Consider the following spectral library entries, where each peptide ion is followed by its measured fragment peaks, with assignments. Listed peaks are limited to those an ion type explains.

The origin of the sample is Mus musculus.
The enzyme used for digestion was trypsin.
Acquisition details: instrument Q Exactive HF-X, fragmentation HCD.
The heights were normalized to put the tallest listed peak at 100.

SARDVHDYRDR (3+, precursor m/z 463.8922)
110.0719(8) immonium H
112.0875(4) immonium R-NH3
131.0818(5) a2
136.0759(4) immonium Y
175.1195(22) y1
253.0930(1) int HD
290.1457(3) y2
296.1549(2) y4-H2O++
296.6477(5) y4-NH3++
305.1595(100) y4++
430.2049(10) b4
458.2185(10) parent-NH3+++
501.2795(1) a5
529.2753(4) b5
538.2504(4) y8++
592.2832(3) y4-NH3
607.7864(2) y9-NH3++
608.2815(6) b10++
666.3328(2) b6
707.3124(3) y5-NH3
764.3368(2) b7-NH3
781.3602(36) b7
Est. probability: 0.99

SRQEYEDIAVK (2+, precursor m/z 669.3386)
129.1026(71) y1-H2O
130.0867(44) y1-NH3
143.1182(46) int AV-CO
147.1131(100) y1
171.1131(32) int AV
228.1716(8) y2-H2O
246.1817(54) y2
317.2188(27) y3
430.3032(29) y4
454.6923(21) b7++
501.2425(7) b4
511.2332(13) b8++
546.7523(8) b9++
793.3460(9) b6
908.3751(97) b7
1021.4595(26) b8
1064.5037(12) a9
1092.4968(67) b9
1163.5712(16) a10
1191.5667(27) b10
Est. probability: 0.99